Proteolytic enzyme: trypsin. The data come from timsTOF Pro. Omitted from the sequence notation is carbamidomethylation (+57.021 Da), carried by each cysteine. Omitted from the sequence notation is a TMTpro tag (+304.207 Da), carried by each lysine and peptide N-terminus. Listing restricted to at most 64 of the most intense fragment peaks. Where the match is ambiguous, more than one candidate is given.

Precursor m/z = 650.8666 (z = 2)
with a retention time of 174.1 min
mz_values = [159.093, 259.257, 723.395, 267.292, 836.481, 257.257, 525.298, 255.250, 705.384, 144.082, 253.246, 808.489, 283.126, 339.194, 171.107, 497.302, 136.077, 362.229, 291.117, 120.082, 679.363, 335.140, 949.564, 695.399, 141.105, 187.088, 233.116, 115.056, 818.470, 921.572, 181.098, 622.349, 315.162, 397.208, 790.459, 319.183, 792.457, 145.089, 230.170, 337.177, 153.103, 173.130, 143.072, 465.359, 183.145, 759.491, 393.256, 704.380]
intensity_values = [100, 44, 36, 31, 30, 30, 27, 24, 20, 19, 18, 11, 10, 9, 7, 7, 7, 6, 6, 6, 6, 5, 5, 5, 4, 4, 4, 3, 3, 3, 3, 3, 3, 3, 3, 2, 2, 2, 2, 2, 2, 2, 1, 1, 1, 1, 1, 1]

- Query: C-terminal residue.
  The residue is phenylalanine (F).

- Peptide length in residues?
  It has 8 residues.

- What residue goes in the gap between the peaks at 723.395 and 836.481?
  A residue mass of 113.084, that of leucine or isoleucine (L/I), matches the observed gap of 113.086.

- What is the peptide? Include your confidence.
  GYPTLLWF, probability 0.98

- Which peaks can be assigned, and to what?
  - 120.082: imm. F
- 136.077: imm. Y
- 159.093: imm. W
- 497.302: a2
- 525.298: b2
- 622.349: b3
- 695.399: a4
- 705.384: b4-18
- 723.395: b4
- 808.489: a5
- 818.470: b5-18
- 836.481: b5
- 921.572: a6
- 949.564: b6